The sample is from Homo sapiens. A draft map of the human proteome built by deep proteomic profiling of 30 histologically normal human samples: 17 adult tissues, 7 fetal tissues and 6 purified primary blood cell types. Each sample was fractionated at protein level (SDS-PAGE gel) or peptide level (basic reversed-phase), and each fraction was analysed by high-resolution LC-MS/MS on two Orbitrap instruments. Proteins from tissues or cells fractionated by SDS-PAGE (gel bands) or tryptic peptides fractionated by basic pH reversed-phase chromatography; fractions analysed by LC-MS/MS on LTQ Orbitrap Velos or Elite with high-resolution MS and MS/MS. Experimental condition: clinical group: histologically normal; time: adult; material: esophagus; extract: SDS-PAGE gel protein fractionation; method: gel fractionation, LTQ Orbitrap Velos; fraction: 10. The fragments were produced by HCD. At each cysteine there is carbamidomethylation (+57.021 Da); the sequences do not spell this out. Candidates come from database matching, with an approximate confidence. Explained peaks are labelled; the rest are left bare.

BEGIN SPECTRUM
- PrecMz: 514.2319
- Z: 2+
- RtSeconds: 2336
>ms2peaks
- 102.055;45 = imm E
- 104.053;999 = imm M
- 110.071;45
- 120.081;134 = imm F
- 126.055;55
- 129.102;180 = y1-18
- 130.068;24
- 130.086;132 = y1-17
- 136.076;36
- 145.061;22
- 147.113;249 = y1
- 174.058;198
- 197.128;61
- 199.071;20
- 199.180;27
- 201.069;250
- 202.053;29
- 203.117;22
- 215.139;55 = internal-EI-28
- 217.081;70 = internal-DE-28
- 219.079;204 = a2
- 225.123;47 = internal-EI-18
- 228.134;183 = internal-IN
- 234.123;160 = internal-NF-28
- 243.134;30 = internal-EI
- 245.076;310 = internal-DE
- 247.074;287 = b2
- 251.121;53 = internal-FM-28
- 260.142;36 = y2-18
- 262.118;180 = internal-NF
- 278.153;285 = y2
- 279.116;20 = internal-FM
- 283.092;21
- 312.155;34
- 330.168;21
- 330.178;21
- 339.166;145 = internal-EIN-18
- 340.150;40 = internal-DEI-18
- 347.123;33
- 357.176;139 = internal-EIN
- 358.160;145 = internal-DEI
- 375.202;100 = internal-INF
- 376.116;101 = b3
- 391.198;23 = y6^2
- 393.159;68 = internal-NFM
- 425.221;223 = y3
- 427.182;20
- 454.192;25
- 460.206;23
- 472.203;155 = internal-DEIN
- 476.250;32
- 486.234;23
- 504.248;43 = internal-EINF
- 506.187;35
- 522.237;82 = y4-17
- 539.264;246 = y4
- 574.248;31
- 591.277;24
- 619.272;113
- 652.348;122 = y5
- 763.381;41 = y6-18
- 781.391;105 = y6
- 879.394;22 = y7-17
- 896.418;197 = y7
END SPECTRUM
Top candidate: MDEINFMK - high
PTMs: none | Chemical formula: C44H70N10O14S2 | Precursor error: -2.1 ppm | Matched intensity: 82% | Protein: Keratin, type II cytoskeletal 5 (KRT5, P13647) | Protein positions: 297-304 | Species: Homo sapiens | Neutral mass: 1026.449 Da | Residues the ladder does not order: none